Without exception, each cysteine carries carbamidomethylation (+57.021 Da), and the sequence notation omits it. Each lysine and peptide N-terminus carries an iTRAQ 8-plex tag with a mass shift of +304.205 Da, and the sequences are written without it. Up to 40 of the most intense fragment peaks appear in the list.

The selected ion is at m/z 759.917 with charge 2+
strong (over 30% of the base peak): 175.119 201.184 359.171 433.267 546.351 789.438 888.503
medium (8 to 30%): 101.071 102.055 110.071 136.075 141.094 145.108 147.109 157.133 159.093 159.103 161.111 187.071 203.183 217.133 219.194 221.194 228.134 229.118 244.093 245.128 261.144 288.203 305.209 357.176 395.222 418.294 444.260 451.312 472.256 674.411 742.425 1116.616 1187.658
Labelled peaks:
  101.07 imm Q
  102.06 imm E
  261.14 y2+
  305.21 cleaved tag
  357.18 int IQD
  433.27 b1+
  546.35 b2+
  674.41 b3+
  789.44 b4+
  888.50 b5+
  1116.62 b7+
  1187.66 b8+
Leading candidate: QIQDVIDAAIE
Certainty: high, 99%
Alternatives: none
Explained intensity: 40%
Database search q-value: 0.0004
Protein match: Uncharacterized protein (PTTT1_LOCUS12667, A0A8J9SS49)
Residues: 84-94
Taxon: Phaeodactylum tricornutum
Observed mass: 1517.819 Da

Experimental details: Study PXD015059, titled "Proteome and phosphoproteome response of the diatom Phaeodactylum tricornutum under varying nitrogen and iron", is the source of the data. The sample analysed here came from Phaeodactylum tricornutum. Digestion enzyme: trypsin. The mass spectrometer used for acquisition was LTQ Orbitrap Velos.